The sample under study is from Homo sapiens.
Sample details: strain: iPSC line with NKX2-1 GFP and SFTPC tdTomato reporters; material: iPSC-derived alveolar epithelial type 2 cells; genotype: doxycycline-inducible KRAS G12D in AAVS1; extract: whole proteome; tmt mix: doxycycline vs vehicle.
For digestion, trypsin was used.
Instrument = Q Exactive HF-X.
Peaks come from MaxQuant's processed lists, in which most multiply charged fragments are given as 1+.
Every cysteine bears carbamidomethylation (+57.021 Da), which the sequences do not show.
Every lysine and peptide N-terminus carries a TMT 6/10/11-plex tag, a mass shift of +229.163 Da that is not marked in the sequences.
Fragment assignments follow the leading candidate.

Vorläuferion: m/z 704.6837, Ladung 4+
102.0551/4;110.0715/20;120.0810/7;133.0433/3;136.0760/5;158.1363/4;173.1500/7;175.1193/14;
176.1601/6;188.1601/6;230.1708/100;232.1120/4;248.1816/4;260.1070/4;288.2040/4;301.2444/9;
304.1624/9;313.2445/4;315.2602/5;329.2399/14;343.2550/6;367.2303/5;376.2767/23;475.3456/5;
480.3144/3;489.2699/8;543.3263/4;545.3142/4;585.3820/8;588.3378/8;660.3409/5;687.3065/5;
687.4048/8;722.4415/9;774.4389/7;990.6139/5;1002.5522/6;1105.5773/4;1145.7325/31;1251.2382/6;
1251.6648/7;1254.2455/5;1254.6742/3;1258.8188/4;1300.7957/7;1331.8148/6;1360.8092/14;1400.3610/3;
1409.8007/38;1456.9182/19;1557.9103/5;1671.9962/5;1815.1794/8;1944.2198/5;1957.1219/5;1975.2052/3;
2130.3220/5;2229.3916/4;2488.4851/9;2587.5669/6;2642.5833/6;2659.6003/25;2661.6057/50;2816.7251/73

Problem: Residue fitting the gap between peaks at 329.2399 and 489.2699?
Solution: A gap of 160.0300 fits cysteine (C) with carbamidomethylation, residue mass 160.0306.

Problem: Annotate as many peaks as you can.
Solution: 376.2767 y1, 475.3456 y2, 1145.7325 y6, 1258.8188 y7, 1456.9182 y9, 329.2399 b1, 489.2699 b2, 588.3378 b3, 687.4048 b4, 774.4389 b5, 1002.5522 b7, 1557.9103 b10, 301.2444 a1, 102.0551 imm E, 133.0433 imm C(cam), 230.1708 intact tag

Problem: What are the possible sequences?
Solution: VCVVSVEKPTLPSKEVK (high, 99%)